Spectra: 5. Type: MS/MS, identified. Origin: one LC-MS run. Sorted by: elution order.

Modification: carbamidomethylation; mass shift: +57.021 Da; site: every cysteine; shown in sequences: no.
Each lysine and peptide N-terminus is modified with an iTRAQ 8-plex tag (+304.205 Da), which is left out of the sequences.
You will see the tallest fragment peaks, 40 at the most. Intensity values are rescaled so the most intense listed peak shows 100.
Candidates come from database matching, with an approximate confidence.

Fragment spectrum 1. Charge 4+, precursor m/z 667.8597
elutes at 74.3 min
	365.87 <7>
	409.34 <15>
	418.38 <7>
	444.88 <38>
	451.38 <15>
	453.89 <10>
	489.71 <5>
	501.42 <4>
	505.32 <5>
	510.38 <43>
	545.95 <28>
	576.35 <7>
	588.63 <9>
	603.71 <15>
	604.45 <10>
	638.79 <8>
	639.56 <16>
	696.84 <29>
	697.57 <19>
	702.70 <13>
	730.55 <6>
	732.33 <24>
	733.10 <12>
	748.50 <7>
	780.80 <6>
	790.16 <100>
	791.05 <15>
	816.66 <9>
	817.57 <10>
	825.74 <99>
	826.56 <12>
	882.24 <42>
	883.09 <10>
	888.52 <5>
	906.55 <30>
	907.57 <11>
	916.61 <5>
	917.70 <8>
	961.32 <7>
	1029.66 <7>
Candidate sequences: {"AEATASALADADADLEERLK": 0.99}
Molecular formula: C99[13C]14H190N30[15N]2O41 | Error: -3.0 ppm | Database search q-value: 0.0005 | From protein: Charged multivesicular body protein 2A (Chmp2a, A0A8I5ZY10)
Labelled peaks:
	365.87 <7> "n/a"
	409.34 <15> "n/a"
	418.38 <7> "n/a"
	444.88 <38> "n/a"
	451.38 <15> "y1"
	453.89 <10> "b7++"
	489.71 <5> "y5++"
	501.42 <4> "n/a"
	505.32 <5> "b2"
	510.38 <43> "b8++"
	545.95 <28> "n/a"
	576.35 <7> "b3"
	588.63 <9> "y13+++"
	603.71 <15> "b10++ or y7++"
	604.45 <10> "n/a"
	638.79 <8> "b11++"
	639.56 <16> "n/a"
	696.84 <29> "y9++ or b12++"
	697.57 <19> "n/a"
	702.70 <13> "n/a"
	730.55 <6> "b5-H2O"
	732.33 <24> "y10++ or b13++"
	733.10 <12> "n/a"
	748.50 <7> "b5"
	780.80 <6> "n/a"
	790.16 <100> "y11++"
	791.05 <15> "n/a"
	816.66 <9> "y12-H2O++"
	817.57 <10> "n/a"
	825.74 <99> "y12++"
	826.56 <12> "n/a"
	882.24 <42> "y13++"
	883.09 <10> "n/a"
	888.52 <5> "b7-H2O"
	906.55 <30> "b7"
	907.57 <11> "b7 isotope"
	916.61 <5> "n/a"
	917.70 <8> "y14++"
	961.32 <7> "n/a"
	1029.66 <7> "n/a"

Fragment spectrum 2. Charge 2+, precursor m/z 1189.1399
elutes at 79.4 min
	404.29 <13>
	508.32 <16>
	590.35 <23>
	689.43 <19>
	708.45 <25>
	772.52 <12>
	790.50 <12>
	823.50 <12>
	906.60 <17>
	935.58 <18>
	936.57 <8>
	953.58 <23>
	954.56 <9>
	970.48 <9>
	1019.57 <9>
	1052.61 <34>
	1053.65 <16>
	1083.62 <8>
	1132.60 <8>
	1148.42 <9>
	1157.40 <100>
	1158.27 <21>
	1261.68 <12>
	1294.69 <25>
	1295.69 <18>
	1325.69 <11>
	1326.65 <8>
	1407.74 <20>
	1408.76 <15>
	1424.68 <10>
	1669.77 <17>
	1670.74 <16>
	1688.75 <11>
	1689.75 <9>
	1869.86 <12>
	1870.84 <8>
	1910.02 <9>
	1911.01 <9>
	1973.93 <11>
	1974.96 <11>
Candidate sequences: {"VGEVTYVELLM(ox)DAEGK": 0.99}
Molecular formula: C91[13C]14H173N23[15N]2O34S | Error: -2.3 ppm | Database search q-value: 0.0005 | From protein: Heterogeneous nuclear ribonucleoprotein M (Hnrnpm, Q62826)
Labelled peaks:
	404.29 <13> "b1"
	508.32 <16> "y2"
	590.35 <23> "b3"
	689.43 <19> "b4"
	708.45 <25> "y4"
	772.52 <12> "b5-H2O"
	790.50 <12> "b5"
	823.50 <12> "y5"
	906.60 <17> "n/a"
	935.58 <18> "b6-H2O"
	936.57 <8> "b6-H2O isotope"
	953.58 <23> "b6"
	954.56 <9> "b6 isotope"
	970.48 <9> "y6"
	1019.57 <9> "n/a"
	1052.61 <34> "b7"
	1053.65 <16> "b7 isotope"
	1083.62 <8> "y7"
	1132.60 <8> "n/a"
	1148.42 <9> "n/a"
	1157.40 <100> "n/a"
	1158.27 <21> "n/a"
	1261.68 <12> "n/a"
	1294.69 <25> "b9"
	1295.69 <18> "b9 isotope"
	1325.69 <11> "y9"
	1326.65 <8> "y9 isotope"
	1407.74 <20> "b10 or y10-NH3"
	1408.76 <15> "n/a"
	1424.68 <10> "y10"
	1669.77 <17> "b12"
	1670.74 <16> "b12 isotope"
	1688.75 <11> "y12"
	1689.75 <9> "y12 isotope"
	1869.86 <12> "b14"
	1870.84 <8> "b14 isotope"
	1910.02 <9> "n/a"
	1911.01 <9> "n/a"
	1973.93 <11> "y15"
	1974.96 <11> "y15 isotope"

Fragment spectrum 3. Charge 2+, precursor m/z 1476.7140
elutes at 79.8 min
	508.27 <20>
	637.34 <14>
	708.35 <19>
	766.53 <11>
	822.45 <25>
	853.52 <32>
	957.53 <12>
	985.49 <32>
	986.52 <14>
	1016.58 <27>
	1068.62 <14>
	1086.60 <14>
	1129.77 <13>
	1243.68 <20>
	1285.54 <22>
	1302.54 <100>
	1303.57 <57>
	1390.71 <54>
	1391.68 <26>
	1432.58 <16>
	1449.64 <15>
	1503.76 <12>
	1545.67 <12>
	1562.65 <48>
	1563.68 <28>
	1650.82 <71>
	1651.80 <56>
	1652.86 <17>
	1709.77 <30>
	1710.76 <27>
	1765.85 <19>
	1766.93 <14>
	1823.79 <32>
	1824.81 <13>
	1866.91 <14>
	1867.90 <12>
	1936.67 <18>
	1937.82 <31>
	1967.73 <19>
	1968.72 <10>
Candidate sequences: {"CNENYTTDFIFNLYSEEGK": 0.99}
Molecular formula: C117[13C]14H194N30[15N]2O43S | Error: +0.9 ppm | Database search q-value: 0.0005 | From protein: ATP-dependent 6-phosphofructokinase, muscle type (Pfkm, P47858)
Labelled peaks:
	508.27 <20> "y2"
	637.34 <14> "y3"
	708.35 <19> "b3"
	766.53 <11> "y4"
	822.45 <25> "b4"
	853.52 <32> "y5"
	957.53 <12> "a5"
	985.49 <32> "b5"
	986.52 <14> "b5 isotope"
	1016.58 <27> "y6"
	1068.62 <14> "n/a"
	1086.60 <14> "b6"
	1129.77 <13> "y7"
	1243.68 <20> "y8"
	1285.54 <22> "b8-NH3"
	1302.54 <100> "b8"
	1303.57 <57> "b8 isotope"
	1390.71 <54> "y9"
	1391.68 <26> "y9 isotope"
	1432.58 <16> "b9-NH3"
	1449.64 <15> "b9"
	1503.76 <12> "y10"
	1545.67 <12> "b10-NH3"
	1562.65 <48> "b10"
	1563.68 <28> "b10 isotope"
	1650.82 <71> "y11"
	1651.80 <56> "y11 isotope"
	1652.86 <17> "n/a"
	1709.77 <30> "b11"
	1710.76 <27> "b11 isotope"
	1765.85 <19> "y12"
	1766.93 <14> "y12 isotope"
	1823.79 <32> "b12"
	1824.81 <13> "b12 isotope"
	1866.91 <14> "y13"
	1867.90 <12> "y13 isotope"
	1936.67 <18> "n/a"
	1937.82 <31> "n/a"
	1967.73 <19> "n/a"
	1968.72 <10> "n/a"

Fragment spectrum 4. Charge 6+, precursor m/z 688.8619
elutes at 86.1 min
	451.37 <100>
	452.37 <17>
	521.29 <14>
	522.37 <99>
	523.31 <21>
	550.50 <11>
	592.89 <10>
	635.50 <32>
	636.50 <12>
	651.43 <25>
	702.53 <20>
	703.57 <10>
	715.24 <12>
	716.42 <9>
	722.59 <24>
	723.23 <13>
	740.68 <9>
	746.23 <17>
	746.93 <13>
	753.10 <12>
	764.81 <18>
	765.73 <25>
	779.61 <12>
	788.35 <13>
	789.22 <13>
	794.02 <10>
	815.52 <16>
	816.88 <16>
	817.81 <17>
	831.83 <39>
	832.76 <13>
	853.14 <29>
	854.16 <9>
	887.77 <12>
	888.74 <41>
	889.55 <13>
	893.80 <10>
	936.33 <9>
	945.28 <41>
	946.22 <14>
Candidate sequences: {"VSDDTIM(ox)HLATAEALM(ox)EAGSSPDLPQLYSLLAK": 0.90}
Molecular formula: C166[13C]14H295N43[15N]2O60S2 | Error: +0.2 ppm | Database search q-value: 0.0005 | From protein: ADP-ribosylhydrolase ARH1 (Adprh, Q02589)
Labelled peaks:
	451.37 <100> "y1"
	452.37 <17> "y1 isotope"
	521.29 <14> "n/a"
	522.37 <99> "y2"
	523.31 <21> "y2 isotope"
	550.50 <11> "n/a"
	592.89 <10> "n/a"
	635.50 <32> "y3"
	636.50 <12> "y3 isotope"
	651.43 <25> "n/a"
	702.53 <20> "b10++"
	703.57 <10> "n/a"
	715.24 <12> "n/a"
	716.42 <9> "n/a"
	722.59 <24> "n/a"
	723.23 <13> "n/a"
	740.68 <9> "n/a"
	746.23 <17> "n/a"
	746.93 <13> "n/a"
	753.10 <12> "b11++"
	764.81 <18> "n/a"
	765.73 <25> "n/a"
	779.61 <12> "n/a"
	788.35 <13> "n/a"
	789.22 <13> "n/a"
	794.02 <10> "n/a"
	815.52 <16> "n/a"
	816.88 <16> "n/a"
	817.81 <17> "n/a"
	831.83 <39> "y12++"
	832.76 <13> "n/a"
	853.14 <29> "b13++"
	854.16 <9> "n/a"
	887.77 <12> "n/a"
	888.74 <41> "b14++"
	889.55 <13> "n/a"
	893.80 <10> "n/a"
	936.33 <9> "n/a"
	945.28 <41> "b15++"
	946.22 <14> "n/a"

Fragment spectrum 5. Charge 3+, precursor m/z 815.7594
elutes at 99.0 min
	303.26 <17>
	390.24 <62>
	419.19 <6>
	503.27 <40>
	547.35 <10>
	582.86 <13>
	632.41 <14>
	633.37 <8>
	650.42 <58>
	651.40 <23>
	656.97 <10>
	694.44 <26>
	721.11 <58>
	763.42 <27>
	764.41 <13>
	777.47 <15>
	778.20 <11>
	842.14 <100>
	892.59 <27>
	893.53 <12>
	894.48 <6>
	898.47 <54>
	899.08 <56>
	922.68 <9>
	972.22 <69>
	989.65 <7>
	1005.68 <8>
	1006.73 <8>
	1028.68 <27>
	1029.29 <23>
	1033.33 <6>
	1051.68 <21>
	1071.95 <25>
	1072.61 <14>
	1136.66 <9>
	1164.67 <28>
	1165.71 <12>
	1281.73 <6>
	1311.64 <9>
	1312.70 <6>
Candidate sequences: {"NQFIDELM(ox)ELEIFLSQR": 0.99}
Molecular formula: C102[13C]7H173N26[15N]O34S | Error: -0.0 ppm | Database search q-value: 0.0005 | From protein: CDK5 regulatory subunit-associated protein 3 (Cdk5rap3, Q9JLH7)
Labelled peaks:
	303.26 <17> "y2"
	390.24 <62> "y3"
	419.19 <6> "b1"
	503.27 <40> "y4 or y8++"
	547.35 <10> "b2"
	582.86 <13> "b7++"
	632.41 <14> "y5-H2O or y10-H2O++"
	633.37 <8> "n/a"
	650.42 <58> "y5"
	651.40 <23> "y5 isotope"
	656.97 <10> "n/a"
	694.44 <26> "b3"
	721.11 <58> "b9++"
	763.42 <27> "y6"
	764.41 <13> "y6 isotope"
	777.47 <15> "b10++"
	778.20 <11> "n/a"
	842.14 <100> "b11++"
	892.59 <27> "y7"
	893.53 <12> "y7 isotope"
	894.48 <6> "n/a"
	898.47 <54> "b12++"
	899.08 <56> "n/a"
	922.68 <9> "b5"
	972.22 <69> "b13++"
	989.65 <7> "n/a"
	1005.68 <8> "y8"
	1006.73 <8> "n/a"
	1028.68 <27> "b14++"
	1029.29 <23> "n/a"
	1033.33 <6> "n/a"
	1051.68 <21> "b6"
	1071.95 <25> "b15++"
	1072.61 <14> "n/a"
	1136.66 <9> "n/a"
	1164.67 <28> "b7"
	1165.71 <12> "b7 isotope"
	1281.73 <6> "y10"
	1311.64 <9> "b8"
	1312.70 <6> "b8 isotope"

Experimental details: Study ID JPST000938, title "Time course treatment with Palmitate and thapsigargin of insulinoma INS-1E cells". Derived from Rattus rattus. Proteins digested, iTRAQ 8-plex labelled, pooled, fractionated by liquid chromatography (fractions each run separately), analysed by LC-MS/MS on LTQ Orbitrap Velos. Sample details: material: INS-1E insulinoma cells; strain: INS-1E. Enzymatic digestion was performed using trypsin. Acquisition: CID on LTQ Orbitrap Velos. Low-resolution MS/MS; allow 0.5 m/z on fragment masses.